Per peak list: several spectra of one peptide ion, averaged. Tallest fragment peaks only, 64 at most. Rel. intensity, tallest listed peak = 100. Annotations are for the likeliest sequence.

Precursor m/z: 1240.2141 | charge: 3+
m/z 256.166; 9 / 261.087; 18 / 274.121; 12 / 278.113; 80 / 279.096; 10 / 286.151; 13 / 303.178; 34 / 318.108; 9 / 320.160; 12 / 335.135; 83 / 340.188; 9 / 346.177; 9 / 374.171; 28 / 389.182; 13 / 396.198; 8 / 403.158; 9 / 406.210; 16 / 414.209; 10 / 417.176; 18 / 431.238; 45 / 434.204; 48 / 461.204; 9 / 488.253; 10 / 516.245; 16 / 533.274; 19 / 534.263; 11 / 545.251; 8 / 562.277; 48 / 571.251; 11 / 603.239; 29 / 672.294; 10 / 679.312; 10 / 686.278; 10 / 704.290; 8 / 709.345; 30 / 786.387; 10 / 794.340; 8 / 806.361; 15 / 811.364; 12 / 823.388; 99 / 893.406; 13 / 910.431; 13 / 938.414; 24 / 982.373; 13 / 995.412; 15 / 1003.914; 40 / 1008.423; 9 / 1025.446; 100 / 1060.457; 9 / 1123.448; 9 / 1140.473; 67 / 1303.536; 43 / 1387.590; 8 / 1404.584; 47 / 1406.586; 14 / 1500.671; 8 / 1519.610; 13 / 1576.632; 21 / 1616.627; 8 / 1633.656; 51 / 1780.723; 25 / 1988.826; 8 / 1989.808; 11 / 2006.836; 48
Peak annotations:
y2 +QR	303.178
y3 +Q	431.238
y4 +M	562.277
y5 +F	709.345
y6 +N	823.388
y7 +D	938.414
y8 +S	1025.446
y9 +D	1140.473
y10 +Y	1303.536
y11 +T	1404.584
y12 +D	1519.610
y13 +G	1576.632
y14 +G	1633.656
y15 +F	1780.723
y17^2 +PE	1003.914
y18^2 +L	1060.457
b2 +NY	278.113
b3 +G	335.135
b4 +V	434.204
b5 +V	533.274
b7 +YD	811.364
b8 +V	910.431
b13	1500.671
y2-NH3	286.151
y3-NH3	414.209
y4-NH3	545.251
y6-NH3	806.361
y8-NH3	1008.423
y9-NH3	1123.448
y14-NH3	1616.627
y17-NH3	1989.808
b2-NH3	261.087
b3-NH3	318.108
b4-NH3	417.176
b5-NH3	516.245
b6-NH3	679.312
b7-NH3	794.340
b8-NH3	893.406
a4	406.210
GVV internal	256.166
SW internal	274.121
YD internal	279.096
YGV internal	320.160
LPE internal	340.188
PEF internal	374.171
WTD internal	403.158
PEFGGD internal	603.239
Sequence: NYGVVYDVTSWTDVLPEFGGDTYDSDNFMQQR
Match probability: 0.99
PTMs: none
Matched intensity: 86%

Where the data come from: The sample under study is from Escherichia coli. Method used for fragmentation: HCD.